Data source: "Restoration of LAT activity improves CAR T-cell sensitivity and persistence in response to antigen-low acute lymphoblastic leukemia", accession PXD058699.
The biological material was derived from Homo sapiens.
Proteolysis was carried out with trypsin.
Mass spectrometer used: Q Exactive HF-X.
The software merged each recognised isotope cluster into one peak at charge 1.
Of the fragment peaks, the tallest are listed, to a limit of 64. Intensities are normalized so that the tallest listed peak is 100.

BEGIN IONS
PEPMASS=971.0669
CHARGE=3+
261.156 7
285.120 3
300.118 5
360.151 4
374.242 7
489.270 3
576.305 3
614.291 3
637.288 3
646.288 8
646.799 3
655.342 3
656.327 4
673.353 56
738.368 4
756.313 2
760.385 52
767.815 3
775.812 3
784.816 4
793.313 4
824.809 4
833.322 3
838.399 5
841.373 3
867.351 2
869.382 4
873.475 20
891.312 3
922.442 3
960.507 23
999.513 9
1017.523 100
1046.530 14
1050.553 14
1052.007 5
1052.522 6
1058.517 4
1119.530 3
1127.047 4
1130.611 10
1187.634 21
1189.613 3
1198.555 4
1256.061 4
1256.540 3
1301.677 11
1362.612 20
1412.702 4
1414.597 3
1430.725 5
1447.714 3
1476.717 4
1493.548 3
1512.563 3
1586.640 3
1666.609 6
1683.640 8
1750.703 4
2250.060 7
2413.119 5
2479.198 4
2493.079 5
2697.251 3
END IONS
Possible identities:
#1 SSQGT[Phospho]ESGKDS[Phospho]EQENGLGSLSPSDLNK (confidence 0.40)
#2 SSQGTES[Phospho]GKDS[Phospho]EQENGLGSLSPSDLNK (confidence 0.30)
#3 SSQGT[Phospho]ES[Phospho]GKDSEQENGLGSLSPSDLNK (confidence 0.25)
Taxon: Homo sapiens
Ion assignments for the leading candidate:
| m/z | ion |
|---|---|
| 261.16 | y2 |
| 285.12 | b3-H2O |
| 300.12 | internal PSD |
| 360.15 | b4 |
| 374.24 | y3 |
| 489.27 | y4 |
| 576.31 | y5 |
| 655.34 | y6-H2O |
| 656.33 | y6-NH3 |
| 673.35 | y6 |
| 760.39 | y7 |
| 873.48 | y8 |
| 891.31 | b16^2+ |
| 960.51 | y9 |
| 999.51 | y10-H2O |
| 1017.52 | y10 |
| 1130.61 | y11 |
| 1187.63 | y12 |
| 1256.06 | y24-H3PO4^2+ |
| 1301.68 | y13 |
| 1412.70 | y14-H2O |
| 1430.73 | y14 |
| 1512.56 | b14-H3PO4 |
| 1683.64 | b16-H3PO4 |